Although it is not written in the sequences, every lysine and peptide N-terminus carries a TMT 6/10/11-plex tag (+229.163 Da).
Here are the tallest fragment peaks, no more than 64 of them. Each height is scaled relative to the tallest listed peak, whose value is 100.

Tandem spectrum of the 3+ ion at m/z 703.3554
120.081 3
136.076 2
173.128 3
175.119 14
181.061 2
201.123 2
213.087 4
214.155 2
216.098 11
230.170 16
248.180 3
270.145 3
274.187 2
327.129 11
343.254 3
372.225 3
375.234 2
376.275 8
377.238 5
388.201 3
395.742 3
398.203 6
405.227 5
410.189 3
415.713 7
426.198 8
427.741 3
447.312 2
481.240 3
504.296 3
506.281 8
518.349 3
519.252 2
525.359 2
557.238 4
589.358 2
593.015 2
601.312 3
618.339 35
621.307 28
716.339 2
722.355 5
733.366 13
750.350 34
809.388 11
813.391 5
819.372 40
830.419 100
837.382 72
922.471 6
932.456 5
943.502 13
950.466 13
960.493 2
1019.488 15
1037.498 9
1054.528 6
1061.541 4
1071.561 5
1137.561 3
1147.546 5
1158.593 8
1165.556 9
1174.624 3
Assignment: FEDESISQLPDNVMVR
How sure: firm, 99%
Mods: only the fixed ones | Molecular formula: C88[13C]4H147N22[15N]O31S | Error: -0.7 ppm | Intensity explained: 89% | Cleavages seen: 15 of 15 | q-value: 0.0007 | Measured neutral mass: 2107.044 Da | Residues whose order the peaks leave open: none
Fragment ions:
120.081 3 immonium F
136.076 2 unassigned
173.128 3 int(SI-CO)
175.119 14 y1+
181.061 2 unassigned
201.123 2 int(SI)
213.087 4 int(PD)
214.155 2 unassigned
216.098 11 int(SQ)
230.170 16 whole tag
248.180 3 unassigned
270.145 3 unassigned
274.187 2 y2+
327.129 11 int(PDN)
343.254 3 unassigned
372.225 3 unassigned
375.234 2 unassigned
376.275 8 unassigned
377.238 5 b1+
388.201 3 y3-NH3+
395.742 3 unassigned
398.203 6 unassigned
405.227 5 y3+
410.189 3 unassigned
415.713 7 y7++
426.198 8 int(PDNV)
427.741 3 unassigned
447.312 2 unassigned
481.240 3 unassigned
504.296 3 y4+
506.281 8 b2+
518.349 3 unassigned
519.252 2 unassigned
525.359 2 unassigned
557.238 4 int(PDNVM)
589.358 2 unassigned
593.015 2 unassigned
601.312 3 y5-NH3+
618.339 35 y5+
621.307 28 b3+
716.339 2 y6-NH3+
722.355 5 a4+
733.366 13 y6+
750.350 34 b4+
809.388 11 a5+
813.391 5 y7-NH3+
819.372 40 b5-H2O+
830.419 100 y7+
837.382 72 b5+
922.471 6 a6+
932.456 5 b6-H2O+
943.502 13 y8+
950.466 13 b6+
960.493 2 unassigned
1019.488 15 b7-H2O+
1037.498 9 b7+
1054.528 6 y9-NH3+
1061.541 4 unassigned
1071.561 5 y9+
1137.561 3 a8+
1147.546 5 b8-H2O+
1158.593 8 y10+
1165.556 9 b8+
1174.624 3 unassigned

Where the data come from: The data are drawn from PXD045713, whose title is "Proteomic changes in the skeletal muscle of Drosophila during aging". This sample is of Drosophila melanogaster origin. Sample details: run type: fraction series; strain: w1118; material: thorax (skeletal muscle), male; mixed conditions: age 1 week and 8 weeks; fraction: 7. The protein sample was treated with trypsin for digestion. MS/MS on Orbitrap Fusion, fragmentation by HCD.